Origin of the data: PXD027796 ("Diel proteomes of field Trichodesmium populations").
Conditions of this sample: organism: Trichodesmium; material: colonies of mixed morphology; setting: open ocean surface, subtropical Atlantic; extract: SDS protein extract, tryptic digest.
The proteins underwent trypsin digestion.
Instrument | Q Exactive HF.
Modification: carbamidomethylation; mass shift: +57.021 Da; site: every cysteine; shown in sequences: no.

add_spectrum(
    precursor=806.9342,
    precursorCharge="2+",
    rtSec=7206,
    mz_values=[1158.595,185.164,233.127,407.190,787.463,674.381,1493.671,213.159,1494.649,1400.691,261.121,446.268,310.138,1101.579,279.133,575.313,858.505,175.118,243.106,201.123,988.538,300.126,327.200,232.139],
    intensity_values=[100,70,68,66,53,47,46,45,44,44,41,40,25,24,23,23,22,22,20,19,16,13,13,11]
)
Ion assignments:
175.118 → y1
185.164 → a2
213.159 → b2
232.139 → y2
243.106 → internal NQ
300.126 → internal NQG
327.200 → b3
446.268 → y4
575.313 → y5
674.381 → y6
787.463 → y7
858.505 → y8
1101.579 → y10
1158.595 → y11
1400.691 → y13
Best match: VINQGNEALVETLGR
Assignment confidence: 99%
Modified residues: none | Calculated mass: 1611.8580 Da | Share of listed intensity explained: 61% | Backbone bonds with an ion: 11 of 14 | Neutral mass: 1611.854 Da | Order not shown by the fragments: V1-I2, N6-E7, T12-L13